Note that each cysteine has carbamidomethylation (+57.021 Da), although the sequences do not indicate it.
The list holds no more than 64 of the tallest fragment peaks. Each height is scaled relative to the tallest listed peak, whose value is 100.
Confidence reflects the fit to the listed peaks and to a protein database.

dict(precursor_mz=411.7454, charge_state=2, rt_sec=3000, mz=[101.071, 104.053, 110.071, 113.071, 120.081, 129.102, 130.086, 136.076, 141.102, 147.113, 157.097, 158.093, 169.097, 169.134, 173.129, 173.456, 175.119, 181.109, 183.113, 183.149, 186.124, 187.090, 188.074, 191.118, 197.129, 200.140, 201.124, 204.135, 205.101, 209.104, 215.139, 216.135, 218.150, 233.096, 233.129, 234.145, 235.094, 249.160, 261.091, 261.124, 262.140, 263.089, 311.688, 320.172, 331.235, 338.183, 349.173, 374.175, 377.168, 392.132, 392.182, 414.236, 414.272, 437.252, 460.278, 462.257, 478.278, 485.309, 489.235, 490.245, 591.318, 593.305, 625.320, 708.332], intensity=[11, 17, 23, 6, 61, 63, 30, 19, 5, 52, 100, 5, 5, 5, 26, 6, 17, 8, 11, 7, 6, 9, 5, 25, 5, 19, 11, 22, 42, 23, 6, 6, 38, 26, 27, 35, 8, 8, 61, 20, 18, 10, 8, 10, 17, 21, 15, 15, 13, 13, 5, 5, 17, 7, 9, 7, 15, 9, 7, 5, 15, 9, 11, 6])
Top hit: SIHAPIGK
Est. probability: 98%
Monoisotopic mass: 821.4759 Da | Error: +0.4 ppm | Protein: Large ribosomal subunit protein uL1 (rplA, Q8RHI3) | Precursor neutral mass: 821.476 Da | Termini: one end was not made by the enzyme | Stretches of unproven order: S1-I2, P5-I6
Ion assignments:
mz,ion
110.07,immonium H
129.10,y1-H2O
130.09,y1-NH3
147.11,y1
173.13,a2
183.11,b2-H2O
186.12,y2-H2O
201.12,b2
204.14,y2
311.69,y6^2+
320.17,b3-H2O
338.18,b3
414.27,y4
485.31,y5

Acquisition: Derived from Fusobacterium nucleatum subsp. nucleatum ATCC 23726. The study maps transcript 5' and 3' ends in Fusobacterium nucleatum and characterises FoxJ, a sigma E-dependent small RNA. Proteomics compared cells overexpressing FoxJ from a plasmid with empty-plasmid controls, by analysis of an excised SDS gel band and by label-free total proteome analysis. Sample details: strain: ATCC 23726; material: cells; genome: NZ_CP028109.1. Proteins were proteolysed with trypsin. The fragmentation method was HCD, and the measurements were made on Orbitrap Fusion.